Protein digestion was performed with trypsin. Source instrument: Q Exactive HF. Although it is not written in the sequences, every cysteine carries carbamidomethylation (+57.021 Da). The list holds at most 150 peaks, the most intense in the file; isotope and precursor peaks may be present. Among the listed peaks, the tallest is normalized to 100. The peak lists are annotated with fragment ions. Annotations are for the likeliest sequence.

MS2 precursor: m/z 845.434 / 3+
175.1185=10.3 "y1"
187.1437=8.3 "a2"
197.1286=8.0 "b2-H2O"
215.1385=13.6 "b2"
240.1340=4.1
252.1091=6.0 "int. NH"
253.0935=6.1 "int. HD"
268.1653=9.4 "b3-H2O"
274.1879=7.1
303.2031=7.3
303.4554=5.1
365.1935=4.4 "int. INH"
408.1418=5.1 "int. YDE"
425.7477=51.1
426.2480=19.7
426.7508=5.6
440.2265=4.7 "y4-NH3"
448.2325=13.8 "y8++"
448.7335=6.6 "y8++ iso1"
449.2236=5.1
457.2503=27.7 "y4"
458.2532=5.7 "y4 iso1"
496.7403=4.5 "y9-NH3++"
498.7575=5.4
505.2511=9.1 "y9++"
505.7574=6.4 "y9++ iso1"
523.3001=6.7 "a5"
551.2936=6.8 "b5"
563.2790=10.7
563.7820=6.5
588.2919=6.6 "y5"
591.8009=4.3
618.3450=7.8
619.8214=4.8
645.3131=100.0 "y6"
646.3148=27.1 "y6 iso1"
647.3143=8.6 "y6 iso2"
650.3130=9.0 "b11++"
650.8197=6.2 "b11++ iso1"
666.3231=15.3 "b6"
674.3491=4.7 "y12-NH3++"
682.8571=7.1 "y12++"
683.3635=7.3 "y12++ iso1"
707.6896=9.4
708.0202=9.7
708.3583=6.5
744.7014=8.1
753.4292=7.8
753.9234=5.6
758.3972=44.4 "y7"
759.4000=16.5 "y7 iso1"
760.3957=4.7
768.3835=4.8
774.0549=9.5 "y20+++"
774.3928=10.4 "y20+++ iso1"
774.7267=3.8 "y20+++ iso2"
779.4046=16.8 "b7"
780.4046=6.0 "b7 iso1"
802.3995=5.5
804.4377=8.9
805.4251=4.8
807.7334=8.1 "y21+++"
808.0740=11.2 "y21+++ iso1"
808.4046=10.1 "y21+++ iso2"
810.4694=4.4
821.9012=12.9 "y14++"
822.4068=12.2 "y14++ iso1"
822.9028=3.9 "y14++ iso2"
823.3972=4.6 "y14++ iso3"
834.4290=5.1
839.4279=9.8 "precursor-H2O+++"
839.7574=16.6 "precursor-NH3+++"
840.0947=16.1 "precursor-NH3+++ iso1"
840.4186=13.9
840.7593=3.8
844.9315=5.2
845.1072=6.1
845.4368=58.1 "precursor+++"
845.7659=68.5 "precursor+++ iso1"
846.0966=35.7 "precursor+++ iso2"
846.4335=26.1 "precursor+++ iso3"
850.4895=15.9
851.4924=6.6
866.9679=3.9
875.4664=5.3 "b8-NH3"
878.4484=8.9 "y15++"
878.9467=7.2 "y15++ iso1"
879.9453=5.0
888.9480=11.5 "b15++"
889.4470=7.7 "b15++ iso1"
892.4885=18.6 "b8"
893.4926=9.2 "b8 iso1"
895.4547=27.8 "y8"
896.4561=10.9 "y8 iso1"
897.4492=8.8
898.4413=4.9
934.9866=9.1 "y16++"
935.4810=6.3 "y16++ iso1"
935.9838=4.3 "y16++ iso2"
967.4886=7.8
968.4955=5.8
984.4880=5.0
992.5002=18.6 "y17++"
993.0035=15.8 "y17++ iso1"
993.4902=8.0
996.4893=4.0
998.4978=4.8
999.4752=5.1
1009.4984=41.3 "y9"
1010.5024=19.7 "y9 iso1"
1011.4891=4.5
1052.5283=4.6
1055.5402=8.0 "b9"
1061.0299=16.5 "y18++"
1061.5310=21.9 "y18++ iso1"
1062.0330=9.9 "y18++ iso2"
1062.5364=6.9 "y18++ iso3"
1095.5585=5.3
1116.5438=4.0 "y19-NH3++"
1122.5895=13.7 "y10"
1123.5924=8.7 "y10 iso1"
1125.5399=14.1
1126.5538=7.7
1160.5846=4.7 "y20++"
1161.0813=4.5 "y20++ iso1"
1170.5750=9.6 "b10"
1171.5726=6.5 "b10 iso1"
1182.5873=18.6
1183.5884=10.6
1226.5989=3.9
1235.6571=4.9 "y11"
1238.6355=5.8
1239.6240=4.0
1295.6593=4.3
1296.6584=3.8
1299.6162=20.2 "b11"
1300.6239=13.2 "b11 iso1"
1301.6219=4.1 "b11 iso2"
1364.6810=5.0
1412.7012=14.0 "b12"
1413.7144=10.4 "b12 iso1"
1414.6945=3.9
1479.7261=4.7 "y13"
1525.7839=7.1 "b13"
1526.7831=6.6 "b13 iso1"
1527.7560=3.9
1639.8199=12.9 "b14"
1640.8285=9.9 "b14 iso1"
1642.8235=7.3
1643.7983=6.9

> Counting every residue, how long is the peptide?
The peptide is 22 residues long.

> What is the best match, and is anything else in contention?
ITAQHDLIYDELINHIGMPNAR
ID confidence: very strong
Close rivals: -